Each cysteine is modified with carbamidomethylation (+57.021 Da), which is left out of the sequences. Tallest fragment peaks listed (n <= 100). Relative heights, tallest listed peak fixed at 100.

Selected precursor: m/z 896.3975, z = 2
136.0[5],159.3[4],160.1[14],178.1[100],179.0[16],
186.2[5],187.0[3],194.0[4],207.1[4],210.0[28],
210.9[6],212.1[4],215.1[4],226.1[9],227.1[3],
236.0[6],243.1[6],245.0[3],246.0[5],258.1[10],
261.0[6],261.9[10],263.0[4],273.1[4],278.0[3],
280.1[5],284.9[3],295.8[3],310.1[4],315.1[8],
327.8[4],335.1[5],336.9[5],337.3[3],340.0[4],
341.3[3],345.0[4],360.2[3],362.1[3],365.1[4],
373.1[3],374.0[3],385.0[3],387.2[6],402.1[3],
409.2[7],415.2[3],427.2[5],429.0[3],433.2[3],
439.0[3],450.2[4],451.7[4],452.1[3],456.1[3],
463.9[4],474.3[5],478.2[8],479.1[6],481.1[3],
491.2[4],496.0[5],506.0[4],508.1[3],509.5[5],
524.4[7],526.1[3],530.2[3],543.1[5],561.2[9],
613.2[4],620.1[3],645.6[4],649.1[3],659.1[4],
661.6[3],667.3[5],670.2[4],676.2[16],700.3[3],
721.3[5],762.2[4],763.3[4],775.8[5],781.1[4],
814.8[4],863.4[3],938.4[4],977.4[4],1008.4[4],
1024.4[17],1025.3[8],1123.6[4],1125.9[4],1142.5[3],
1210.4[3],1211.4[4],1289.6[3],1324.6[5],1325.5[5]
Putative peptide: LEPQNSVSSEETDDNK
Est. probability: 90%
Modified residues: none
Formula: C71H114N20O34
Share of listed intensity explained: 12%
Backbone bonds with an ion: 7 of 15
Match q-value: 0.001
Neutral mass: 1790.780 Da
Specificity: one end was not made by the enzyme
Peaks accounted for: a2 at 215.1, b2-17 at 226.1, y2 at 261.0, b3 at 340.0, b4-18 at 450.2, y4 at 491.2, y6 at 721.3, y9 at 1024.4, y9 M+1 at 1025.3, y10 at 1123.6, y12 at 1324.6, y12 M+1 at 1325.5

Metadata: The protease used was trypsin. The fragmentation method was HCD. Low-resolution MS/MS; allow 0.5 m/z on fragment masses.